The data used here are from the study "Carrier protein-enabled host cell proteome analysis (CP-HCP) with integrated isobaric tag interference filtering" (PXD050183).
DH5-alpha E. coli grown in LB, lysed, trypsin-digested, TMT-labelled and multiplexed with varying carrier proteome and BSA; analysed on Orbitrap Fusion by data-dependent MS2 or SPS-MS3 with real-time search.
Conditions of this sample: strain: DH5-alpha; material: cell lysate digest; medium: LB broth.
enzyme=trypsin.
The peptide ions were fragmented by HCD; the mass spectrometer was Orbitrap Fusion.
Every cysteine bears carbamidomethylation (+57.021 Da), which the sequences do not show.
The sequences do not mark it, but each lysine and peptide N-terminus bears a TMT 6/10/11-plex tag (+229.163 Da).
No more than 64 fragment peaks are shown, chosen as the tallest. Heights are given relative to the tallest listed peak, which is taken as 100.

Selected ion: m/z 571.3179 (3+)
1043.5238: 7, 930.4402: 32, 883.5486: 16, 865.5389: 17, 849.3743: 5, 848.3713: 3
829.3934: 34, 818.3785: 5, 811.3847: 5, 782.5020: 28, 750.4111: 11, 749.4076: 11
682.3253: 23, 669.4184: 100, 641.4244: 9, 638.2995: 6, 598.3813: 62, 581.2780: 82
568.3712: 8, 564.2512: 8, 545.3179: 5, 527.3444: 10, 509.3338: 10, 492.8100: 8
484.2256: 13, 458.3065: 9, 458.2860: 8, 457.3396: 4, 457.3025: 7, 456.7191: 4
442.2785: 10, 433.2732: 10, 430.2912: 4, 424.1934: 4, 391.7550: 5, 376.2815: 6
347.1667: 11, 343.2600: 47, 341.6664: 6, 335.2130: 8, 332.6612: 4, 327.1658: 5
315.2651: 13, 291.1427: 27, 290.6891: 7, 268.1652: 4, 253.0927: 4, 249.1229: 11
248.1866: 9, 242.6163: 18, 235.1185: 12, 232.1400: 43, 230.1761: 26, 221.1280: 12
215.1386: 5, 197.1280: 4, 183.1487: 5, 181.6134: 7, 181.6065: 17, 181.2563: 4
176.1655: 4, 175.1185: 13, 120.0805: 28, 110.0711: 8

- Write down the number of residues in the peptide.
  Residue count: 14.

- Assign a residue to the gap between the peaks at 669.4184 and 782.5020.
  The gap equals 113.0836 and corresponds to leucine or isoleucine (L/I), which has a residue mass of 113.0841.

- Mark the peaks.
  H immonium at 110.0711 | F immonium at 120.0805 | y1 at 175.1185 | int LT-H2O at 197.1280 | int LT at 215.1386 | int TF-CO at 221.1280 | y2 at 232.1400 | int PH at 235.1185 | y4++ at 242.6163 | int TF at 249.1229 | int HD at 253.0927 | y5++ at 291.1427 | int PSAA at 327.1658 | y6-H2O++ at 332.6612 | y6++ at 341.6664 | y3 at 347.1667 | y8-H2O++ at 456.7191 | y4 at 484.2256 | y5-NH3 at 564.2512 | y5 at 581.2780 | b4 at 598.3813 | b5 at 669.4184 | y6 at 682.3253 | b6 at 782.5020 | y7-H2O at 811.3847 | y7 at 829.3934 | b7-H2O at 865.5389 | b7 at 883.5486 | y8 at 930.4402 | y9 at 1043.5238

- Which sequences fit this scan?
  {"LPSAALTFTPHDGR": 0.99}

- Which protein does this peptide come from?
  L-seryl-tRNA(Sec) selenium transferase (selA, P0A822), residues 404 to 417.